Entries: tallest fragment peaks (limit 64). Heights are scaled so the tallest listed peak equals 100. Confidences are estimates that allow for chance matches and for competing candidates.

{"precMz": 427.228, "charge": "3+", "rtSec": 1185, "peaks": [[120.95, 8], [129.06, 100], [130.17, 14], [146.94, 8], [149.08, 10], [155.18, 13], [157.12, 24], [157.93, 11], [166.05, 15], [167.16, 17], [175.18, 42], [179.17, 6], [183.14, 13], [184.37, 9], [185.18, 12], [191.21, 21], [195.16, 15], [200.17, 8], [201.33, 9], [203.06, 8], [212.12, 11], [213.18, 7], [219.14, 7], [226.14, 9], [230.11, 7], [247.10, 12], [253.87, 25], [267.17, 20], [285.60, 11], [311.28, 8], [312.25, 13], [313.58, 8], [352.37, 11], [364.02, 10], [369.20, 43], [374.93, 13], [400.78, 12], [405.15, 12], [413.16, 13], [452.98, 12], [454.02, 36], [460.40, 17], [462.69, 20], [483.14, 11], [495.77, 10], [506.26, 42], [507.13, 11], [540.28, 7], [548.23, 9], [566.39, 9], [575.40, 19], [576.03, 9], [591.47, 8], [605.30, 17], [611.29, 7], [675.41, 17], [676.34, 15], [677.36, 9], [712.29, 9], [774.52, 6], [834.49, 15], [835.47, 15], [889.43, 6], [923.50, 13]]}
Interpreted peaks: 175.18 = y1; 312.25 = y2; 369.20 = y3; 185.18 = y3²⁺; 506.26 = y4; 253.87 = y4²⁺; 605.30 = y5; 834.49 = y8; 267.17 = b5²⁺; 675.41 = b7; 774.52 = b8; 200.17 = a2; 507.13 = y4+i
Candidates:
#1 KVM(+15.99)ASAAVHGHR (secure, 99%)
Formula: C53H90N20O15S; Calculated mass: 1278.6615 Da; Matched intensity: 28%; Bond coverage: 7 of 11; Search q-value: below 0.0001; Precursor neutral mass: 1278.662 Da; Order taken from the database: K1-A4

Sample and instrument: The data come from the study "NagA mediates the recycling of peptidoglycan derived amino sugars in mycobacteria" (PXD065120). The sample material stems from Mycolicibacterium smegmatis. Sample conditions: material: whole cells; medium: Middlebrook 7H9; time: mid-exponential phase (OD600 0.8); genotype: wild type. The peptides result from digestion with trypsin. Instrument of acquisition: Orbitrap Fusion. Fragments were measured at unit resolution, so match them within 0.5 m/z.